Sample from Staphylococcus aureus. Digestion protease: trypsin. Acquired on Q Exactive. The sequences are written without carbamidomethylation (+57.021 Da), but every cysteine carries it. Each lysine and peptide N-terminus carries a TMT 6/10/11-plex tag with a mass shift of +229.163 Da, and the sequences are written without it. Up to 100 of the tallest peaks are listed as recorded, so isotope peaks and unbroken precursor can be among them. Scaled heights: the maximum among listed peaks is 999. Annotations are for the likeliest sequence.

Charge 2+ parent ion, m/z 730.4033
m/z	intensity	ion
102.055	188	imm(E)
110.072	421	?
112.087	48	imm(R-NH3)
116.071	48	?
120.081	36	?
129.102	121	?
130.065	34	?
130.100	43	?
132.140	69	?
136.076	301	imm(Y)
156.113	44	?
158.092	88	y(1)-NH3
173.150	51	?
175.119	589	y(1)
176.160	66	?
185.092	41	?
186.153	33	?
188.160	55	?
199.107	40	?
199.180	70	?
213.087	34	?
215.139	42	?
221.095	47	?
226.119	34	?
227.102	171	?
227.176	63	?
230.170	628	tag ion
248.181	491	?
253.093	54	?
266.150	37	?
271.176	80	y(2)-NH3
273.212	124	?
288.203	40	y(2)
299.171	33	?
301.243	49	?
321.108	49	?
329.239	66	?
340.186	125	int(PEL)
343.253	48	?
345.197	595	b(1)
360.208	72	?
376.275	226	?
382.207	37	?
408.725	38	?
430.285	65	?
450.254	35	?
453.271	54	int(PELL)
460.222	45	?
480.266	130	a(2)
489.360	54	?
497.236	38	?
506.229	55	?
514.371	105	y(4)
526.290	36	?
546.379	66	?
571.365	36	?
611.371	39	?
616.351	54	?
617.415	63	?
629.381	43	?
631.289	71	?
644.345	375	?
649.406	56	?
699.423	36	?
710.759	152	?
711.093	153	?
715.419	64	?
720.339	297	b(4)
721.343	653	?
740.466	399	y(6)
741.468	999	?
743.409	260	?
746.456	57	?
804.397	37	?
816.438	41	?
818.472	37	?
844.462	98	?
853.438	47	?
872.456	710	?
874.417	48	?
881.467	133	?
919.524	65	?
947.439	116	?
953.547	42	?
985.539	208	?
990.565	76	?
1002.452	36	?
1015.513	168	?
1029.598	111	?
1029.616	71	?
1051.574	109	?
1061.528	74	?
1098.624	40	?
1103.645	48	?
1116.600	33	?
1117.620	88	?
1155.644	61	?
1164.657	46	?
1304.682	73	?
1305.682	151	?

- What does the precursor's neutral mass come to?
  The neutral mass is 1458.792 Da, from (m/z − 1.00728) × 2.

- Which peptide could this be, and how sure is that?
  #1 DYPDPELLIR (good)

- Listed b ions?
  b1 and b4.

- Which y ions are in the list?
  y1, y2, y4 and y6.

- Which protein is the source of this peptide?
  Isoprenyl transferase (uppS, P60476), residues 192 to 201.

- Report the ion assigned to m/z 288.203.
  m/z 288.203 corresponds to y(2), i.e. the last 2 residues (IR), charge 1+.